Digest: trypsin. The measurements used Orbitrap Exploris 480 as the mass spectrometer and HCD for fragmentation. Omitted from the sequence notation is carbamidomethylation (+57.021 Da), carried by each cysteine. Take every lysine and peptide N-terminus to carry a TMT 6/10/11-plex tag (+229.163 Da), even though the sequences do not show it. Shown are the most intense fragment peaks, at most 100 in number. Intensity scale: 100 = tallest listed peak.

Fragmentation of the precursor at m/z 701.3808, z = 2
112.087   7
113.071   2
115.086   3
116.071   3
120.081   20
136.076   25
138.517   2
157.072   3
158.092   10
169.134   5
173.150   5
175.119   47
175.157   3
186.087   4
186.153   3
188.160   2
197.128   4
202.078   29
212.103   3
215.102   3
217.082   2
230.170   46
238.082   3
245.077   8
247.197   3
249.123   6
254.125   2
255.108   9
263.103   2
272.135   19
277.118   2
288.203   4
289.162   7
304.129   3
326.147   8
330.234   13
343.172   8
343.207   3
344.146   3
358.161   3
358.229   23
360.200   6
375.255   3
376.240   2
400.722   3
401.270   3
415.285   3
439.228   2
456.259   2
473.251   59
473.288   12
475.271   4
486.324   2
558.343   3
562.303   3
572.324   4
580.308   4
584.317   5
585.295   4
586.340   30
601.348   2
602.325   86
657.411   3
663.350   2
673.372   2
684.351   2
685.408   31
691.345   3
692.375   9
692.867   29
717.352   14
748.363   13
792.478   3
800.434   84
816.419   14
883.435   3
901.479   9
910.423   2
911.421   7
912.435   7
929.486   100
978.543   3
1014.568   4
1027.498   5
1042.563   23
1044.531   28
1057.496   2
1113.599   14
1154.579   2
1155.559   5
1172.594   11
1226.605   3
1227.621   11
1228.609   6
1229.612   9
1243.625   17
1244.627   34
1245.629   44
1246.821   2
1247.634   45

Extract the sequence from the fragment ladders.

For precursor m/z 701.3808 and charge 2+: neutral mass 1400.747 Da.

The y ladder begins at 19.018 (water plus a proton) and is read from the C-terminus:
y1 175.119: +156.101 = R
y2 289.162: +114.043 = N
y3 360.200: +71.038 = A
y4 473.288: +113.088 = L/I
y5 602.325: +129.037 = E
y6 717.352: +115.027 = D
y7 816.419: +99.067 = V
y9 1044.531: +228.112 = a mass that would fit D + L/I, or E + V, or M + P
Subtract the last y ion from the whole peptide (MH+): 357.22 = Q with the terminal +229.16

b ions: N-terminus first, starting mass one proton (1.007):
b1 358.229: +357.222 = Q with the terminal +229.16
b2 473.251: +115.022 = D
b3 586.340: +113.089 = L/I
b4 685.408: +99.068 = V
b5 800.434: +115.026 = D
b6 929.486: +129.052 = E
b7 1042.563: +113.077 = L/I
b8 1113.599: +71.036 = A
(MH+ - H2O) less the final b ion: 270.14 = a mass that would fit N + R

The spectrum matches QDLVDELANR, whose calculated mass is 1400.746 Da. The mass differences alone cannot distinguish L from I.

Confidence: very strong, 99%
Peaks accounted for: 112.087 -> immonium R-17, 158.092 -> y1-17, 175.119 -> y1, 186.087 -> internal AN, 215.102 -> internal VD, 217.082 -> internal DE-28, 230.170 -> whole tag, 245.077 -> internal DE, 272.135 -> y2-17, 289.162 -> y2, 330.234 -> a1, 343.172 -> y3-17, 344.146 -> internal VDE, 358.161 -> internal DEL, 358.229 -> b1, 360.200 -> y3, 456.259 -> y4-17, 473.251 -> b2, 473.288 -> y4, 558.343 -> a3, 584.317 -> y5-18, 585.295 -> y5-17, 586.340 -> b3, 602.325 -> y5, 657.411 -> a4, 685.408 -> b4, 692.375 -> parent-18^2, 692.867 -> parent-17^2, 717.352 -> y6, 800.434 -> b5, 816.419 -> y7, 901.479 -> a6, 929.486 -> b6, 1014.568 -> a7, 1027.498 -> y9-17, 1042.563 -> b7, 1044.531 -> y9, 1113.599 -> b8